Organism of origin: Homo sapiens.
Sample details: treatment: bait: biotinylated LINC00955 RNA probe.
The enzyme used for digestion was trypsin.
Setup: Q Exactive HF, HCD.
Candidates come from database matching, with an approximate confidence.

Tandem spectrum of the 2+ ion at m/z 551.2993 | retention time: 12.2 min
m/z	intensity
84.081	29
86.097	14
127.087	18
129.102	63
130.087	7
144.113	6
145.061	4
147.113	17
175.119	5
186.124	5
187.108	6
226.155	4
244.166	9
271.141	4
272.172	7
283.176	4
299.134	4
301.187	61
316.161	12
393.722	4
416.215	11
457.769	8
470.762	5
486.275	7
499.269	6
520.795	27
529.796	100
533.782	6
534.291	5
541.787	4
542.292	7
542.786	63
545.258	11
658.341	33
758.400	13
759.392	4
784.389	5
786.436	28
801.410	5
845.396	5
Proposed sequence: SGK[Carbamyl]KLEDGPK
Probability: 0.70
Other candidates: [Carbamyl]-SGKKLEDGPK (confidence 0.20)
The fragments leave the site open.
Observed mass: 1100.584 Da
Ion assignments under the best match: 84.081 -> K-NH3 immonium, 86.097 -> L/I immonium, 129.102 -> y1-H2O, 130.087 -> y1-NH3, 145.061 -> b2, 147.113 -> y1, 226.155 -> y2-H2O, 244.166 -> y2, 283.176 -> y3-H2O, 299.134 -> b3-NH3, 301.187 -> y3, 316.161 -> b3, 393.722 -> y7++, 416.215 -> y4, 470.762 -> y8-NH3++, 499.269 -> y9-NH3++, 542.292 -> precursor-H2O++, 542.786 -> precursor-NH3++, 545.258 -> y5, 658.341 -> y6, 784.389 -> b7-NH3, 786.436 -> y7, 801.410 -> b7